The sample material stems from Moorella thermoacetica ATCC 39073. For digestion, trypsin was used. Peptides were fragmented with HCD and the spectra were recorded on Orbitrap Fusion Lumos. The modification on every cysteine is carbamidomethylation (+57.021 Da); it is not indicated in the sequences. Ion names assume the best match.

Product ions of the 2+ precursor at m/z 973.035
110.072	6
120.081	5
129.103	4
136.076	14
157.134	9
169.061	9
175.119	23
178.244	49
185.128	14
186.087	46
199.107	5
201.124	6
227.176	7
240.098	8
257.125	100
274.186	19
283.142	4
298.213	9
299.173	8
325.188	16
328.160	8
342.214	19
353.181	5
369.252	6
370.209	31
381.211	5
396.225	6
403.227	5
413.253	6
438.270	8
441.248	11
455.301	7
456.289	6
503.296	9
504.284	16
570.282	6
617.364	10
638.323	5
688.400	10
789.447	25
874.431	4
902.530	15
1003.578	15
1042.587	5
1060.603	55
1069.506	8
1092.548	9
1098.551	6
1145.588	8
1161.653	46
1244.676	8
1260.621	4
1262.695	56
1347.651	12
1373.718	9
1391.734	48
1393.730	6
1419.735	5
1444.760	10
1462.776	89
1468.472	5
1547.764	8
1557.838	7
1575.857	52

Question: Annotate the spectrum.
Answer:
ion	m/z
y(1) +R	175.12
y(2) +V	274.19
y(3) +E	403.23
y(4) +T	504.28
y(5) +I	617.36
y(6) +A	688.40
y(7) +T	789.45
y(8) +I	902.53
y(9) +T	1003.58
y(10) +G	1060.60
y(11) +T	1161.65
y(12) +T	1262.70
y(13) +E	1391.73
y(14) +A	1462.78
y(15) +I	1575.86
b(2) +GQ	186.09
b(3) +A	257.13
b(4) +I	370.21
y(10)-H2O	1042.59
y(12)-H2O	1244.68
y(13)-H2O	1373.72
y(14)-H2O	1444.76
y(15)-H2O	1557.84
b(2)-NH3	169.06
b(3)-NH3	240.10
b(4)-NH3	353.18
a(4)	342.21
internal AI-CO	157.13
internal AI	185.13
internal II	227.18
internal AII	298.21
internal AIIA	369.25

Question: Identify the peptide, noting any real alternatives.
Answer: GQAIIAETTGTITAITEVR
Confidence: 0.99